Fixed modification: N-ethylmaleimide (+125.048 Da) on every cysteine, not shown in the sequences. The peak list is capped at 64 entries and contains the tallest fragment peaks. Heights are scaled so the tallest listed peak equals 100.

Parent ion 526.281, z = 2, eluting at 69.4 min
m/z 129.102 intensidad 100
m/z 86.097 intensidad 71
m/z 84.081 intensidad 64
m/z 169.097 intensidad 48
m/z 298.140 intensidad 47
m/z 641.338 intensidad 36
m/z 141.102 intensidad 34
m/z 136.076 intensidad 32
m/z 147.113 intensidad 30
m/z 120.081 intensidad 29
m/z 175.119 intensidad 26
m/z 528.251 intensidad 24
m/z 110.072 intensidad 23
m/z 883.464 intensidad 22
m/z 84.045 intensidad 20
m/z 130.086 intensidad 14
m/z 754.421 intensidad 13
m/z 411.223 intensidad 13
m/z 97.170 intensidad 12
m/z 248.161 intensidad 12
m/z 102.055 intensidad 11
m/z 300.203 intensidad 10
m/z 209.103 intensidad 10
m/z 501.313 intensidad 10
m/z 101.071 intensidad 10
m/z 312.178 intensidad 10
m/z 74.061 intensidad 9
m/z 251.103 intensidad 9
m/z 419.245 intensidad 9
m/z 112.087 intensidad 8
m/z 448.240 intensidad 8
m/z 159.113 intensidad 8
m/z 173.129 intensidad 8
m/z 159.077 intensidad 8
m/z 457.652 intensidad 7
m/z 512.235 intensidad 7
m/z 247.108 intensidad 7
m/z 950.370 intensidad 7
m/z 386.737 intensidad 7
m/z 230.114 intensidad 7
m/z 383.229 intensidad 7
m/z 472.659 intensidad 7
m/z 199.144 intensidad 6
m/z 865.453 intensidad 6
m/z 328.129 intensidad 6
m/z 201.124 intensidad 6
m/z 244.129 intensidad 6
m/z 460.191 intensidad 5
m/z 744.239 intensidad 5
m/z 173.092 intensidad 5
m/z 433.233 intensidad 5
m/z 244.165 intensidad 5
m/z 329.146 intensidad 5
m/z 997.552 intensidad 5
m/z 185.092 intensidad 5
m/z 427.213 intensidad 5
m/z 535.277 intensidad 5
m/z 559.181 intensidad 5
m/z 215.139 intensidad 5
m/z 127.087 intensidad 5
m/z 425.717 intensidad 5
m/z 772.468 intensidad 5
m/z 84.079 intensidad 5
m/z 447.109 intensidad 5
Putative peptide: [Delta:H(2)C(2)]-AAEILSEHR (confidence 80%)
Measured neutral mass: 1050.547 Da
Assigned peaks:
84.045: Imm-E-H2O
86.097: Imm-L/I
102.055: Imm-E
110.072: Imm-H
112.087: Imm-R-NH3
141.102: a2
169.097: b2
175.119: y1
298.140: b3
312.178: y2
383.229: a4
411.223: b4
433.233: y7-H2O++
528.251: y4
641.338: y5
754.421: y6
865.453: y7-H2O
883.464: y7

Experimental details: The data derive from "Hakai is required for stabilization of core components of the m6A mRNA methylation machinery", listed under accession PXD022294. Sample origin: Drosophila melanogaster. The sample: strain: S2R+; material: cells; genotype: control knockdown (lacZ dsRNA). The proteins underwent trypsin digestion. Mass spectrometer Q Exactive Plus, fragmentation HCD.